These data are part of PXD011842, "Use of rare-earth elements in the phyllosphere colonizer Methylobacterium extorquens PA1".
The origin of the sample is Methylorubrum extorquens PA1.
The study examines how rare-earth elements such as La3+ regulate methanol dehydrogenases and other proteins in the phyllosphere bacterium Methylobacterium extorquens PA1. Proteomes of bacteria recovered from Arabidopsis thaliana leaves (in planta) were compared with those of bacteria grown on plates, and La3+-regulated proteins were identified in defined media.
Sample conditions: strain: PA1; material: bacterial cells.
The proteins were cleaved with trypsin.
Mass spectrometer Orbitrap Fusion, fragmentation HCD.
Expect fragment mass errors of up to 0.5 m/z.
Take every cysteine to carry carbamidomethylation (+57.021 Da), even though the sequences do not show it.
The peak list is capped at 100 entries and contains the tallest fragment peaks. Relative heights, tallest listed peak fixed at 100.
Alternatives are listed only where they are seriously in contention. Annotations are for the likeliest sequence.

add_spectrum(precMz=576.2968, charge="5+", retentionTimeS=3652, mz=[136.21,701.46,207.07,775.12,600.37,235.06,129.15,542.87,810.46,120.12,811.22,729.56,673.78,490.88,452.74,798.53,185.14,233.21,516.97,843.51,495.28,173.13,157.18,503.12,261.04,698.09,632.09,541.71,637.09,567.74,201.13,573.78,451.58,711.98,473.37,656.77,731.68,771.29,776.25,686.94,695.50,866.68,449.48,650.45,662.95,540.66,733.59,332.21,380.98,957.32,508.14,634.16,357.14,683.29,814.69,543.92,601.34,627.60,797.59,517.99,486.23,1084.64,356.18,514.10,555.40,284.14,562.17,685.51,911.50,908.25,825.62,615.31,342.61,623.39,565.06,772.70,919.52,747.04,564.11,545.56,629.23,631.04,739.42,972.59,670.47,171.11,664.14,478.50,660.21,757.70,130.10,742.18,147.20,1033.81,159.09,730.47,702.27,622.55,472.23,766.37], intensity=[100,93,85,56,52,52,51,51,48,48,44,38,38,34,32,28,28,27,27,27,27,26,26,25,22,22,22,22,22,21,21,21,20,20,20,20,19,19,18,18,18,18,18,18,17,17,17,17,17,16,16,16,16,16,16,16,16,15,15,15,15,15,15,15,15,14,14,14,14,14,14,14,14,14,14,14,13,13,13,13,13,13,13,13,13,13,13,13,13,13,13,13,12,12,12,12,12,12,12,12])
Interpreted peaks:
147.20	y1 +K
332.21	y3 +GQ
495.28	y4 +Y
729.56	y6 +PH
843.51	y7 +N
1084.64	y9 +IK
542.87	y9++
600.37	y10++ +N[+0.9840]
775.12	y13++ +SDF
810.46	y14++ +A
235.06	b2 +AY
919.52	b9
129.15	y1-H2O
207.07	a2
120.12	immonium F
136.21	immonium Y
730.47	y6 isotope
Likeliest peptide: AYATGPDKDLLLASDFN[+0.9840]IKNPHYGQK
Conf.: 0.95
Elemental formula: C130H197N33O41 | Share of listed intensity explained: 31% | Bond coverage: 11 of 25 | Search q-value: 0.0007 | Neutral mass: 2876.448 Da